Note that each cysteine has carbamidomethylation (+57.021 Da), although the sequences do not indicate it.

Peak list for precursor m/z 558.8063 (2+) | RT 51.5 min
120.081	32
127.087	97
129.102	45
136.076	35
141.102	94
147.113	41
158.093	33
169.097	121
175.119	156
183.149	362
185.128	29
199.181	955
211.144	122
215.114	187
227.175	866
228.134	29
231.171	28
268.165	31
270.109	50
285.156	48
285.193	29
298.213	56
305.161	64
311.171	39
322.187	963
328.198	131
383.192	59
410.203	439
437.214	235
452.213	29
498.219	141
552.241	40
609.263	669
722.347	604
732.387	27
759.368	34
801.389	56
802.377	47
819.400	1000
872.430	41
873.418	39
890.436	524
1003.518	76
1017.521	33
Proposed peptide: LLAPLGDDFR
Estimated probability: 0.99
PTMs: none; Elemental formula: C51H81N13O15; Monoisotopic mass: 1115.5975 Da; Mass error: +0.5 ppm; Explained intensity: 90%; From protein: Alpha-mannosidase 2 (MAN2A1, Q16706); Protein's organism: Homo sapiens; Order not shown by the fragments: none
Explained peaks: 819.40 = y7, 322.19 = y2, 199.18 = a2, 227.18 = b2, 609.26 = y5, 722.35 = y6, 890.44 = y8, 410.20 = y7++, 183.15 = PL-CO internal, 437.21 = y3, 175.12 = y1, 498.22 = PLGDD internal, 211.14 = PL internal, 169.10 = AP internal, 141.10 = AP-CO internal, 1003.52 = y9, 305.16 = y2-NH3, 383.19 = PLGD internal, 298.21 = b3, 801.39 = y7-H2O, 802.38 = y7-NH3, 872.43 = y8-H2O, 552.24 = y4, 873.42 = y8-NH3, 158.09 = y1-NH3, 120.08 = immonium F, 268.17 = PLG internal, 185.13 = LA internal

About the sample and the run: The sample was obtained from Homo sapiens. The sample: clinical group: histologically normal; time: adult; material: monocytes; extract: basic reversed-phase peptide fractionation; method: basic reversed-phase fractionation, LTQ Orbitrap Elite; fraction: 20. Spectra were acquired by HCD fragmentation.